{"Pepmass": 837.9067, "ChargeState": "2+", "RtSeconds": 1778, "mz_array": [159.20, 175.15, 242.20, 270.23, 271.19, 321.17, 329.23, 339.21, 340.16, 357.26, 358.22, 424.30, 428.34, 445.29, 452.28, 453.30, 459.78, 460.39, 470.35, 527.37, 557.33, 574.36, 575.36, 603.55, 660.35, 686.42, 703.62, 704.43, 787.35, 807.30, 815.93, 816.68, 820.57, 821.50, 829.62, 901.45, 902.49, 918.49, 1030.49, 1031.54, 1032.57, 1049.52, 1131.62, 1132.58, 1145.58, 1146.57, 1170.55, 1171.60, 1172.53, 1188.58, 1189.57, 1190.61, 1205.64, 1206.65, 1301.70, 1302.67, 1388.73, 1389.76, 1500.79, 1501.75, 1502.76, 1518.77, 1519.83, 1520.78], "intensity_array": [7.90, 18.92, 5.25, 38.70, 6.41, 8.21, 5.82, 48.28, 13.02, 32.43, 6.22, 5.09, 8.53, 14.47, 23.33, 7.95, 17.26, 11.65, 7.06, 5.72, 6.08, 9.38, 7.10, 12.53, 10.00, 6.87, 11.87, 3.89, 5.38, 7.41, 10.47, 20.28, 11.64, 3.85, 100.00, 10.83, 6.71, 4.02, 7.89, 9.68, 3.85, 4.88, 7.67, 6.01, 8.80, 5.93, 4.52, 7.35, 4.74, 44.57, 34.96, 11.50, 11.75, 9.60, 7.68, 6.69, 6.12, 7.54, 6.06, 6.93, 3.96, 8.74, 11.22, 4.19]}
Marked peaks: 339.21 (b3-H2O), 1188.58 (y10-NH3), 270.23 (b2), 1189.57 (y10-NH3 13C), 357.26 (b3), 452.28 (b4-H2O), 175.15 (y1), 459.78 (y7++), 445.29 (y3), 603.55 (y10++), 703.62 (y12++), 1205.64 (y10), 901.45 (y7-NH3), 1206.65 (y10 13C), 574.36 (y4), 428.34 (y3-NH3), 1030.49 (y8-NH3), 1301.70 (y11-NH3), 1131.62 (y9-NH3), 470.35 (b4), 1501.75 (b13 13C), 686.42 (y5-NH3), 902.49 (y7-NH3 13C), 1302.67 (y11-NH3 13C), 358.22 (b3 13C), 1388.73 (y12-NH3), 557.33 (y4-NH3), 1500.79 (b13), 1132.58 (y9-NH3 13C), 329.23 (a3), 527.37 (b5), 787.35 (y6-NH3), 242.20 (a2), 918.49 (y7)
Call: [Formyl]-LQSIGTENTEENRR
Assignment confidence: 90%
Other possibilities: none
Modifications: formylation on the N-terminus; Formula: C66H111N23O28; Calculated monoisotopic mass: 1673.7969 Da; Species: Homo sapiens

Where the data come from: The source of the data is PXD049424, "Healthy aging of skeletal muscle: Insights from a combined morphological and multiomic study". The specimen is from Homo sapiens. Sample details: material: skeletal muscle biopsy; clinical group: healthy (no neuromuscular disorder); extract: whole tissue protein lysate, tryptic digest. The digestion used trypsin. How were the spectra acquired? On Orbitrap Fusion Lumos, using HCD. Fragment masses are of low resolution, good to about 0.5 m/z.